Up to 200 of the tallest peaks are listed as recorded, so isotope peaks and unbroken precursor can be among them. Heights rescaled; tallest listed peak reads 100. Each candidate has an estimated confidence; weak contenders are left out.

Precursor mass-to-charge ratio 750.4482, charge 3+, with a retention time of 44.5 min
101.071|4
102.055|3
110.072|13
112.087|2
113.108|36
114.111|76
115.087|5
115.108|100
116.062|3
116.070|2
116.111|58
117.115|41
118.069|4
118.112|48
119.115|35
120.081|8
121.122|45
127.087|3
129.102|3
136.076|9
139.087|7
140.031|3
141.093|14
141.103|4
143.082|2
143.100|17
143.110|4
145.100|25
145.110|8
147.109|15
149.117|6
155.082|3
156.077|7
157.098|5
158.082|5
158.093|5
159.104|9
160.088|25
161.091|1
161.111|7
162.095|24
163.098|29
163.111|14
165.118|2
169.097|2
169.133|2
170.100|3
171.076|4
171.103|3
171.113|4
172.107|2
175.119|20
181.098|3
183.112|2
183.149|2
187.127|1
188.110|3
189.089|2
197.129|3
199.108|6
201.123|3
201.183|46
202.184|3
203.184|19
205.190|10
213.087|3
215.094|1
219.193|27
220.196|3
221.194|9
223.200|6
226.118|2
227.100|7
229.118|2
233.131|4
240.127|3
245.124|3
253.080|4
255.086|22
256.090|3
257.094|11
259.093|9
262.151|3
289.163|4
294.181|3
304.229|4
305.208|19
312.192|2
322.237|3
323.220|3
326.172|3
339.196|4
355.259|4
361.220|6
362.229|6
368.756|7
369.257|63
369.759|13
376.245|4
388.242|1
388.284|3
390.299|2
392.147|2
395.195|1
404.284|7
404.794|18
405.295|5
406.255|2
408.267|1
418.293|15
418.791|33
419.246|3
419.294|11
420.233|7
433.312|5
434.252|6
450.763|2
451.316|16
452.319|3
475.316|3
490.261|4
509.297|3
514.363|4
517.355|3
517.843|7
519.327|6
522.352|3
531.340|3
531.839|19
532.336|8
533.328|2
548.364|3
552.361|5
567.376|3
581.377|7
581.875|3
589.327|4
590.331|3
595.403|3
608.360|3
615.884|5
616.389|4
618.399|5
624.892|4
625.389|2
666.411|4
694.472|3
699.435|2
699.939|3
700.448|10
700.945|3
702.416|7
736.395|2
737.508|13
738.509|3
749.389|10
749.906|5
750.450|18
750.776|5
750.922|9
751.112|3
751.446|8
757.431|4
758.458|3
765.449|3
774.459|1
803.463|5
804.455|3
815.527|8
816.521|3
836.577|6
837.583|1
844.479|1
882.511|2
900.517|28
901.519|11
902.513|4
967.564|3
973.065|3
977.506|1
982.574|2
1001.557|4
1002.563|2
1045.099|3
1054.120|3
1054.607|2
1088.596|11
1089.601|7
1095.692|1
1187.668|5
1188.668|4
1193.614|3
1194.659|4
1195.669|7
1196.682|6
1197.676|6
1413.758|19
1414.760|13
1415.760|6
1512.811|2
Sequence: [iTRAQ8plex]-K[iTRAQ8plex]VPQ[Deamidated]VSTPTLVEVSR (0.98)
Modified residues: an iTRAQ 8-plex tag on the N-terminus, an iTRAQ 8-plex tag on K1 and deamidation on Q4
Monoisotopic mass: 2248.3252 Da
Precursor error: -1.1 ppm
Bonds covered: 13 of 14
Order not shown by the fragments: P3-Q4
Assigned peaks: imm(E) 102.055, imm(R-NH3) 112.087, tag reporter 113.108, tag reporter 114.111, tag reporter 115.108, tag reporter 116.111, tag reporter 117.115, tag reporter 118.112, tag reporter 119.115, tag reporter 121.122, y1-NH3 158.093, y1 175.119, y2-NH3 245.124, y2 262.151, int(PTL-H2O) 294.181, int(PTL) 312.192, int(VPQ[Deamidated]) 326.172, y3 361.220, b1^2 369.257, b1^2 M+1 369.759, b2^2 418.791, b2^2 M+1 419.294, y8^2 450.763, y4 490.261, b4^2 531.839, b4^2 M+1 532.336, b5^2 581.377, b5^2 M+1 581.875, y5 589.327, y5 M+1 590.331, b6-H2O^2 615.884, b6-H2O^2 M+1 616.389, b6^2 624.892, b6^2 M+1 625.389, b7-H2O^2 666.411, y6 702.416, b1 737.508, b1 M+1 738.509, precursor^3 750.450, b9^2 774.459, y7 803.463, b2 836.577, b2 M+1 837.583, y8-H2O 882.511, y8 900.517, y8 M+1 901.519, y9 1001.557, y9 M+1 1002.563, y10 1088.596, y10 M+1 1089.601, y11 1187.668, y11 M+1 1188.668, y13 1413.758, y13 M+1 1414.760, y13 M+2 1415.760, y14 1512.811

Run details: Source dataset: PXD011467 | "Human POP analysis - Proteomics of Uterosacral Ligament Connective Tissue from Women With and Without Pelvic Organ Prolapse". Taxonomy: Homo sapiens. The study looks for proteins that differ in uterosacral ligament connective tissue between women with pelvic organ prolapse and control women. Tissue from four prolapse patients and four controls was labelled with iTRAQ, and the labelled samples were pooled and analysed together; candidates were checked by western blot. Sample conditions: material: uterosacral ligament connective tissue. Proteins were subjected to digestion with trypsin. Source instrument: Q Exactive.